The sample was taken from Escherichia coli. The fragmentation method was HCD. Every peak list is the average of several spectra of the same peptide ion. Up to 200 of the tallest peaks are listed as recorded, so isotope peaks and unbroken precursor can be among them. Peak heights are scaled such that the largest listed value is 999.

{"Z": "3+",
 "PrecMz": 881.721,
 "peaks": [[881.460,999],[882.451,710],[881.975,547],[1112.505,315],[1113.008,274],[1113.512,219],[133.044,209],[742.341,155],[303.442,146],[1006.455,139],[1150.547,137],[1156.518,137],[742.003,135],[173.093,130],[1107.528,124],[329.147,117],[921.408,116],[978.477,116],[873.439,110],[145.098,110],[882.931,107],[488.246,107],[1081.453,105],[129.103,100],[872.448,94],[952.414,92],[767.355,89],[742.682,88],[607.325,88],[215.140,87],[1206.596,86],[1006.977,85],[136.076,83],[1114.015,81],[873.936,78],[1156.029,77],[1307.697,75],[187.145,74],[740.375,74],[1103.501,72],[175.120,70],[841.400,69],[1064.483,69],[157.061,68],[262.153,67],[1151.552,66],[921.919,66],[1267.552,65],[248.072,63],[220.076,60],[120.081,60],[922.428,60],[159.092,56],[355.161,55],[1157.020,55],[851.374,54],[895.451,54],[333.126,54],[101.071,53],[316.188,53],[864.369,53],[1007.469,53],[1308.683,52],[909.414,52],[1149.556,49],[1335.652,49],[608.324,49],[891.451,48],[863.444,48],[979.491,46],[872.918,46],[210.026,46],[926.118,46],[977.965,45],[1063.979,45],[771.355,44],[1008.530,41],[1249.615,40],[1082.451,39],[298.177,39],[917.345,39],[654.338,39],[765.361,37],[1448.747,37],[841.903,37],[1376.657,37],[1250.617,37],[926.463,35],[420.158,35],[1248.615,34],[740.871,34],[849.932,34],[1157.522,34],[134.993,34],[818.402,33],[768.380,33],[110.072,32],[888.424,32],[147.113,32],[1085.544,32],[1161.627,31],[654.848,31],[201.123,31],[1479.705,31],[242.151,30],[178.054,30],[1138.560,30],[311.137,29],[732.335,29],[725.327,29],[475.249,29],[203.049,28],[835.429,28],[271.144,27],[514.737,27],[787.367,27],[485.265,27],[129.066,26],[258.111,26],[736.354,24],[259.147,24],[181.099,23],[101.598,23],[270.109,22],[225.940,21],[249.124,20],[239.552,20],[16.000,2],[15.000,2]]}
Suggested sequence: TAC[Carbamidomethyl]SPDGLC[Carbamidomethyl]SDGN[Deamidated]GLELKC[Carbamidomethyl]PFTSR
Match probability: 99%
Alternative assignments: none
Elemental formula: C107H171N31O41S3
Calculated monoisotopic mass: 2642.1411 Da
Explained intensity: 32%
Backbone bonds with an ion: 16 of 23
Peak identities: y1 175.120 | y2 262.153 | y5 607.325 | y6 767.355 | y7 895.451 | y8 1008.530 | y11 1307.697 | y11(2+) 654.338 | y13 1479.705 | y13(2+) 740.375 | y15(2+) 841.400 | y16(2+) 921.408 | y17(2+) 977.965 | y18(2+) 1006.455 | y19(2+) 1063.979 | y20(2+) 1112.505 | y21(2+) 1156.029 | b2 173.093 | b3 333.126 | b4 420.158 | y20-18(2+) 1103.501 | a2 145.098 | internal-PDG 270.109 | imm(F) 120.081 | imm(C(cam)) 133.044 | y5 isotope 608.324 | y11(2+) isotope 654.848 | y13(2+) isotope 740.871 | y15(2+) isotope 841.903 | y16(2+) isotope 921.919 | y16(2+) 2nd isotope 922.428 | y19(2+) isotope 1064.483 | y20(2+) isotope 1113.008 | y20(2+) 2nd isotope 1113.512 | y20(2+) 3rd isotope 1114.015 | y21(2+) isotope 1156.518 | y21(2+) 2nd isotope 1157.020 | y21(2+) 3rd isotope 1157.522 | y11 isotope 1308.683